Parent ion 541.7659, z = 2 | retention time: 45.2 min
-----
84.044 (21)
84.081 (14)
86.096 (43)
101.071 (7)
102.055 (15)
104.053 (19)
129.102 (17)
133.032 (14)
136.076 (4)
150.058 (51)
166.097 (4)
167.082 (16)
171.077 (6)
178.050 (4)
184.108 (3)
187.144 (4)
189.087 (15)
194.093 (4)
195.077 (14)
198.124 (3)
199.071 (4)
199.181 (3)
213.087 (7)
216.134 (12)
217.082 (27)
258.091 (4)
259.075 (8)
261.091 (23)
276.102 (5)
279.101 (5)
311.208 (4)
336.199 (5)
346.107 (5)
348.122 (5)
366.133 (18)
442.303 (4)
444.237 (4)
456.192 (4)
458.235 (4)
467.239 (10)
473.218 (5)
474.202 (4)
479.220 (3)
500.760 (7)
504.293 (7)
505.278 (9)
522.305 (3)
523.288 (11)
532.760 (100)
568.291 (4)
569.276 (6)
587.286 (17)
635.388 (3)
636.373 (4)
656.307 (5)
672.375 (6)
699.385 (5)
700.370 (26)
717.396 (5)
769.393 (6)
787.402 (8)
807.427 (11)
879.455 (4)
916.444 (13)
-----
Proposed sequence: QM[Oxidation]SKLISEM - near certain, 99%
Molecular formula: C44H79N11O16S2
Intensity explained: 73%
Observed mass: 1081.517 Da
Stretches of unproven order: Q1-M2, S3-L5
Peak labels: {"150.058": "y1", "279.101": "y2", "366.133": "y3", "479.220": "y4", "807.427": "y7", "276.102": "b2", "717.396": "b6", "467.239": "b8²⁺", "261.091": "y2-H2O", "348.122": "y3-H2O", "258.091": "b2-H2O", "259.075": "b2-NH3", "346.107": "b3-NH3", "473.218": "b4-H2O", "474.202": "b4-NH3", "587.286": "b5-NH3", "699.385": "b6-H2O", "700.370": "b6-NH3", "787.402": "b7-NH3", "916.444": "b8-NH3", "458.235": "b8-H2O²⁺", "101.071": "a1", "532.760": "p-H2O²⁺", "189.087": "int. SE-CO", "198.124": "int. SK-H2O", "199.071": "int. SE-H2O", "216.134": "int. SK", "217.082": "int. SE", "442.303": "int. SKLI", "84.044": "E-H2O immonium", "84.081": "K-NH3 immonium", "86.096": "L/I immonium", "102.055": "E immonium", "104.053": "M immonium"}

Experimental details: Sample origin: Homo sapiens. Conditions of this sample: run type: fraction series; strain: SK-N-MC expressing HLA-A*02:01; material: cells; health: Ewing sarcoma; treatment: interferon gamma; dose: 100 IU/mL; time: 24 h; extract: HLA class I peptides (bb7.2 immunoprecipitation); fraction: 1. Enzyme field: none; sample not digested. Instrument used: Orbitrap Fusion. Fragmentation used: HCD.